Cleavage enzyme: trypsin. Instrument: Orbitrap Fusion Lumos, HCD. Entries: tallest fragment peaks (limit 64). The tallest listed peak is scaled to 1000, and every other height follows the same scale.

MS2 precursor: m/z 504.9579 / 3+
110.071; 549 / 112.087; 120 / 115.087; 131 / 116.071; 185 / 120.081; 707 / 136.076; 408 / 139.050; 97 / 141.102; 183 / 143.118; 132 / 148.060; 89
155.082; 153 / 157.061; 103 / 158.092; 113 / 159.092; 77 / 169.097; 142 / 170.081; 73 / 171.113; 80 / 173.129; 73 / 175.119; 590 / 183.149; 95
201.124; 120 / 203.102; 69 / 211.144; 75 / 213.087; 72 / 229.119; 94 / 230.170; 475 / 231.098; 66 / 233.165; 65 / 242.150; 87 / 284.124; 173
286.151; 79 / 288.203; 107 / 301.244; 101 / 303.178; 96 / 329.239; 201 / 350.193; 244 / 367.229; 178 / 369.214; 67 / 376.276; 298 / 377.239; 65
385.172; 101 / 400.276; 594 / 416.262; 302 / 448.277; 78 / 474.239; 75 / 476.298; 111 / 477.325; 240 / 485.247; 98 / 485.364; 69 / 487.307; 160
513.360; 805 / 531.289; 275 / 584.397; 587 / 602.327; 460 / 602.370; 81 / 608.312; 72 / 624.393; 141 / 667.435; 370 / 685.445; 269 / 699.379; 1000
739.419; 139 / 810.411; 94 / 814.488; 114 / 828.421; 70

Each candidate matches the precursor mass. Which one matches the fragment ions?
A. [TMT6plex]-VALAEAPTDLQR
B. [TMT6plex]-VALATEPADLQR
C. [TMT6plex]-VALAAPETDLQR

[TMT6plex]-VALATEPADLQR, candidate B.

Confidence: confident
Explained peaks: immonium R-NH3 112.087 | int(PA-CO) 141.102 | y1-NH3+ 158.092 | int(PA) 169.097 | y1+ 175.119 | int(DL-CO) 201.124 | int(TE-CO) 203.102 | int(TE-H2O) 213.087 | int(DL) 229.119 | intact tag 230.170 | int(TE) 231.098 | int(LQ) 242.150 | int(PAD) 284.124 | y2-NH3+ 286.151 | a1+ 301.244 | y2+ 303.178 | b1+ 329.239 | y6++ 350.193 | b2+ 400.276 | y3+ 416.262 | a3+ 485.364 | b3+ 513.360 | y4+ 531.289 | b4+ 584.397 | y5+ 602.327 | b5-H2O+ 667.435 | b5+ 685.445 | y6+ 699.379 | y7-H2O+ 810.411 | b6+ 814.488 | y7+ 828.421